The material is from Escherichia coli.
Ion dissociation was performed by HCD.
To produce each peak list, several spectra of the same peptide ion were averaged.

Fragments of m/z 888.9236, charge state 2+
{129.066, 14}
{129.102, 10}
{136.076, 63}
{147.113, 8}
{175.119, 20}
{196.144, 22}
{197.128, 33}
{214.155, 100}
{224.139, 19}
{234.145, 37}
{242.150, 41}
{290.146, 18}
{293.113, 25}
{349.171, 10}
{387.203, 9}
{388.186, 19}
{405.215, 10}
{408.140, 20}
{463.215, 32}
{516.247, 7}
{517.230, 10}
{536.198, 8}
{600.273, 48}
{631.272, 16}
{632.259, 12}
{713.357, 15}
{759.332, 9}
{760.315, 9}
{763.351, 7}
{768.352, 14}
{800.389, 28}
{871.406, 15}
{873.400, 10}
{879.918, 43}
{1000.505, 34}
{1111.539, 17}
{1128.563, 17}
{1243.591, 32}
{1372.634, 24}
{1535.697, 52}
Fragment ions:
| m/z | ion |
|---|---|
| 214.155 | a2 |
| 136.076 | Imm-Y |
| 1535.697 | y13 |
| 600.273 | y5 |
| 879.918 | prec-H2O²⁺ |
| 242.150 | b2 |
| 234.145 | y2 |
| 1000.505 | y9 |
| 1243.591 | y11 |
| 463.215 | y4 |
| 800.389 | y7 |
| 293.113 | int YE |
| 1372.634 | y12 |
| 408.140 | int YED |
| 224.139 | b2-H2O |
| 388.186 | b3-NH3 |
| 1128.563 | y10 |
| 1111.539 | y10-NH3 |
| 631.272 | b5-H2O |
| 713.357 | y6 |
| 768.352 | y13²⁺ |
| 632.259 | b5-NH3 |
| 129.102 | y1-H2O |
| 405.215 | b3 |
| 349.171 | y3 |
| 517.230 | b4-NH3 |
| 873.400 | b7-NH3 |
| 387.203 | b3-H2O |
| 759.332 | b6-H2O |
| 760.315 | b6-NH3 |
| 536.198 | int YEDQ |
| 147.113 | y1 |
| 516.247 | b4-H2O |
| 763.351 | b13-H2O²⁺ |
First choice: QIYEDQLSSLHNDSK
ID confidence: 0.99
Molecular formula: C75H117N21O29; Bonds covered: 12 of 14; Species: Escherichia coli; Order not fixed by the main ion series: Q1-I2, L7-S8